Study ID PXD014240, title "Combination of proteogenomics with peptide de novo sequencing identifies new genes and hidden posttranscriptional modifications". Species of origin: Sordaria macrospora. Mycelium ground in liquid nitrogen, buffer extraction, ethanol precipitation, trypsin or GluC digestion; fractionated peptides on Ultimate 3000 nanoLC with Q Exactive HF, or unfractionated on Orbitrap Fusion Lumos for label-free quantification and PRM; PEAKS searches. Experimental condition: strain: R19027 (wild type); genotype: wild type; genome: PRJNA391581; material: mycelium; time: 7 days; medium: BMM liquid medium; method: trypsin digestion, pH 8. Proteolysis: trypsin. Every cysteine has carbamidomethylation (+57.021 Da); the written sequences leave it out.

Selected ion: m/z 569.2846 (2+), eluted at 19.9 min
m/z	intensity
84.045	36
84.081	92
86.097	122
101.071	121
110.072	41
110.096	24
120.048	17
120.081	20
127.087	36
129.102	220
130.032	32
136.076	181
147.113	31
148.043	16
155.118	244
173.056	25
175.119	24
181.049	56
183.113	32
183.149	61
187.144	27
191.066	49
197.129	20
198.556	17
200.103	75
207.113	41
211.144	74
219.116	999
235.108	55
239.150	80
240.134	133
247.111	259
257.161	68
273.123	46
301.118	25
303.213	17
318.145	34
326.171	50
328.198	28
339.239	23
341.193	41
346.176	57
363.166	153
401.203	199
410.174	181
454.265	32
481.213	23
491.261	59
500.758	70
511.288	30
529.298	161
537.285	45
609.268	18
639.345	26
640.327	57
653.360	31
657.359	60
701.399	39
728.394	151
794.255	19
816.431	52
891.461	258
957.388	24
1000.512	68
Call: M(ox)VYAQKPLDG (confident, 99%)
Modified residues: oxidation on M1; Error: +0.9 ppm; Explained intensity: 72%; Cleavages seen: 6 of 9; Residues whose order the peaks leave open: M1-V2, P7-L8, D9-G10
Fragment assignments: 219.116: a2, 247.111: b2, 891.461: y8, 401.203: y4, 136.076: Imm-Y, 410.174: b3, 529.298: y5, 363.166: int. YAQ, 728.394: y7, 86.097: Imm-L/I, 101.071: Imm-Q, 84.081: Imm-K-NH3, 200.103: int. AQ, 211.144: int. PL, 257.161: int. QK, 183.149: int. PL-CO, 657.359: y6, 491.261: int. YAQK, 346.176: b3-CH4SO, 640.327: y6-NH3, 235.108: int. YA, 326.171: int. PLD, 191.066: y2, 537.285: precursor-CH4SO++, 207.113: int. YA-CO, 84.045: Imm-Q-NH3, 454.265: int. KPLD, 183.113: b2-CH4SO, 511.288: y5-H2O, 328.198: int. AQK, 639.345: y6-H2O, 173.056: y2-H2O, 481.213: b4, 339.239: int. KPL, 609.268: b5, 120.048: a1